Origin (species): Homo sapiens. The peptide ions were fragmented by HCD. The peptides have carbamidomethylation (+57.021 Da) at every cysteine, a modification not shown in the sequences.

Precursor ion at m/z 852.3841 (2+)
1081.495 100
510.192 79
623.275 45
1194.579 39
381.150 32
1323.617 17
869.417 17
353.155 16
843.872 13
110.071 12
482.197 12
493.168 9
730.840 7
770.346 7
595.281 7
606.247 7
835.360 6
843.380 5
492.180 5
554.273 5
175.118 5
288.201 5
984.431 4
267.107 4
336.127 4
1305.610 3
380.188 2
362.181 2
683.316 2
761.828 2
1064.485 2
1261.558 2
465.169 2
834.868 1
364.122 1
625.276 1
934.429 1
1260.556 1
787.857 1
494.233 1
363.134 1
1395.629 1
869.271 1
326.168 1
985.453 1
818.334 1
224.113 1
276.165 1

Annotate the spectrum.
110.071 -> imm H | 175.118 -> y_1 | 267.107 -> int. HE | 276.165 -> y_2 | 326.168 -> int. LPD | 353.155 -> a_3 | 362.181 -> int. HEL-H2O | 363.134 -> b_3-H2O | 364.122 -> b_3-NH3 | 380.188 -> int. HEL | 381.150 -> b_3 | 482.197 -> a_4 | 492.180 -> b_4-H2O | 493.168 -> b_4-NH3 | 494.233 -> int. NHEL | 510.192 -> b_4 | 554.273 -> y_4 | 595.281 -> a_5 | 606.247 -> b_5-NH3 | 623.275 -> b_5 | 683.316 -> y_5 | 730.840 -> y_12(2+) | 770.346 -> y_6 | 787.857 -> y_13(2+) | 818.334 -> b_7-NH3 | 835.360 -> b_7 | 843.380 -> p-H2O(2+) | 843.872 -> p-NH3(2+) | 869.417 -> y_7 | 934.429 -> b_8 | 984.431 -> y_8 | 1081.495 -> y_9 | 1194.579 -> y_10 | 1305.610 -> y_11-H2O | 1323.617 -> y_11

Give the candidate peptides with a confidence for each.
1) [Acetyl]-SNHELPDVSEFMTR	0.99